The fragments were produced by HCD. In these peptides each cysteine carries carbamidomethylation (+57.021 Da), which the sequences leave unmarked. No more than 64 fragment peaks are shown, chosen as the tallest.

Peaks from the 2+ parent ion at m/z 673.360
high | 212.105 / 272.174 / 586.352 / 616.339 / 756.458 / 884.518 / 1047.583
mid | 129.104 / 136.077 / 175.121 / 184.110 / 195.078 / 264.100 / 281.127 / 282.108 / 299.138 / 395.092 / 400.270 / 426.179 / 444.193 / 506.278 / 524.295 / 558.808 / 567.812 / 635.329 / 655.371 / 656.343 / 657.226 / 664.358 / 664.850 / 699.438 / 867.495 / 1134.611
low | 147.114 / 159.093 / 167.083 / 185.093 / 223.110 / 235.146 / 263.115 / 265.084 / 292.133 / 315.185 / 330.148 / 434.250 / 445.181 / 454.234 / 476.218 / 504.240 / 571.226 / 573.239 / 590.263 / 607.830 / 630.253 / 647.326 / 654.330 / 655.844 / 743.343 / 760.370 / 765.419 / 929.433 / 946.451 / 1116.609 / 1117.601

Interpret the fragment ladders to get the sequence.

For the precursor at m/z 673.360 in charge state 2+, the neutral mass is 1344.705 Da.

We read the y series from the C-terminus, starting from water plus a proton (19.018):
y1 175.121: +156.103 = R
y2 272.174: +97.053 = P
y3 400.270: +128.096 = K
y4 586.352: +186.082 = W
y5 699.438: +113.086 = L/I
y6 756.458: +57.020 = G
y7 884.518: +128.060 = Q
y8 1047.583: +163.065 = Y
y9 1134.611: +87.028 = S
What remains between the final y ion and the whole peptide (MH+)? 211.10 = a mass that would fit N + P

b fragments, read from the N-terminus, starting with one proton (1.007):
b2 212.105: +211.098 = a mass that would fit N + P
b3 299.138: +87.033 = S
b5 590.263: +291.125 = a mass that would fit Q + Y
b7 760.370: +170.107 = a mass that would fit A + V, or G + L/I
b8 946.451: +186.081 = W
Going from the last b ion to the whole peptide (MH+ minus water): 381.25 = residues not identified by this step

Sequence with mass gaps: [211.098]SYQGLWKPR. L = Leu or Ile.

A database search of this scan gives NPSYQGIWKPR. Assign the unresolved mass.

- NP: calculated 211.096, observed 211.098
Calculated mass 1344.694 Da; observed 1344.705 Da.

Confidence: 99%
Peak identities: imm. Y 136.077, imm. W 159.093, int. PS-H2O 167.083, y1 175.121, a2 184.110, int. PS 185.093, b2-NH3 195.078, b2 212.105, y2 272.174, b3-H2O 281.127, b3-NH3 282.108, int. YQ 292.133, b3 299.138, int. WK 315.185, y3 400.270, y7-NH3++ 434.250, b4-H2O 444.193, int. PSYQ 476.218, y8++ 524.295, y9-H2O++ 558.808, y9++ 567.812, b5-NH3 573.239, y4 586.352, b5 590.263, y10-NH3++ 607.830, y10++ 616.339, b6-NH3 630.253, precursor-H2O++ 664.358, precursor-NH3++ 664.850, y5 699.438, b7-NH3 743.343, y6 756.458, b7 760.370, y7-NH3 867.495, y7 884.518, b8 946.451, y8 1047.583, y9-H2O 1116.609, y9 1134.611